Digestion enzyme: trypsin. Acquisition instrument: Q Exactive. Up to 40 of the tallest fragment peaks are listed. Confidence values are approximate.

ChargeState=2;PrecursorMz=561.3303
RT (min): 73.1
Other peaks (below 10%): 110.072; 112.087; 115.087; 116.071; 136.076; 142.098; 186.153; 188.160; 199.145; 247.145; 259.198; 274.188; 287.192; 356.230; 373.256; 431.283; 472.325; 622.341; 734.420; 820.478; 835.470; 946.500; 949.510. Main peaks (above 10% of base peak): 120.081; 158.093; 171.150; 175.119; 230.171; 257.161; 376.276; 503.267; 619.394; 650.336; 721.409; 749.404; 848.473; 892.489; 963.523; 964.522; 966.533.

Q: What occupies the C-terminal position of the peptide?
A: Arginine, R.

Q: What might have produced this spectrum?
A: (tmt)-GTDFVVVR
Probability: 99%
Also possible: n/a

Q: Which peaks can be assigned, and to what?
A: b4 at 650.336 | y1 at 175.119 | b5 at 749.404 | b3 at 503.267 | y5 at 619.394 | tag ion at 230.171 | b6 at 848.473 | a5 at 721.409 | immonium F at 120.081 | y1-17 at 158.093 | y2-17 at 257.161 | internal VV-28 at 171.150 | y2 at 274.188 | a6 at 820.478 | y6 at 734.420 | a4 at 622.341 | internal VV at 199.145 | y3-17 at 356.230 | internal FV at 247.145 | b1 at 287.192 | immonium R-17 at 112.087 | y3 at 373.256 | a1 at 259.198 | y7 at 835.470 | y4 at 472.325

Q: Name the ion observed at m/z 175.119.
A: At m/z 175.119 the ion is y1, which denotes the last residue (R), charge 1+.

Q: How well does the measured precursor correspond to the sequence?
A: By calculation the m/z is 561.3295, which means an error of +1.5 ppm.